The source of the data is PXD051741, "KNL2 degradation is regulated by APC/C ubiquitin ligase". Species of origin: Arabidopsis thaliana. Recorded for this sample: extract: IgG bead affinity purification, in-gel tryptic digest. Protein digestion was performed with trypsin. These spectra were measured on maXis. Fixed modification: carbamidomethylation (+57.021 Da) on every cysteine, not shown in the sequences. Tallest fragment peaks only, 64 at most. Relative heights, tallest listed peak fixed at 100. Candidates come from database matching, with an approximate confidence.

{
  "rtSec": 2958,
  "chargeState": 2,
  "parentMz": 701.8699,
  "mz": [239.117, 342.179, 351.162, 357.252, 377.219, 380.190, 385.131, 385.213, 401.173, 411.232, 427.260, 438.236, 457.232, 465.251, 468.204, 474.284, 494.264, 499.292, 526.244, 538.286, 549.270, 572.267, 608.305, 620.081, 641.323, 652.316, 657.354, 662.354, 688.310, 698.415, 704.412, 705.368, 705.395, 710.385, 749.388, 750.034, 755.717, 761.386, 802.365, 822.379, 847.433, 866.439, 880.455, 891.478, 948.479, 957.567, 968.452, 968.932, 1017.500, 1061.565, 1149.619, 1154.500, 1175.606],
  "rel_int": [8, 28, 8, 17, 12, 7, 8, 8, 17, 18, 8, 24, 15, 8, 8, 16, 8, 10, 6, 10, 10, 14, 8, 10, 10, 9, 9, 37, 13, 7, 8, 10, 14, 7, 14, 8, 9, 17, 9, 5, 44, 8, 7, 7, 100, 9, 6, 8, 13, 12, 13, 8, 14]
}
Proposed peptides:
1. GGLNITGQLGDVMK: almost certain
Formula: C59H103N17O20S; Calculated mass: 1401.7286 Da; Mass error: -2.4 ppm; Intensity explained: 39%; Cleavages seen: 7 of 13; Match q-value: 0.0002; Observed mass: 1401.725 Da
Peak identities: {"342.179": "b4", "377.219": "y3", "438.236": "b5-NH3", "549.270": "y5", "662.354": "y6", "847.433": "y8", "948.479": "y9", "1061.565": "y10", "1175.606": "y11"}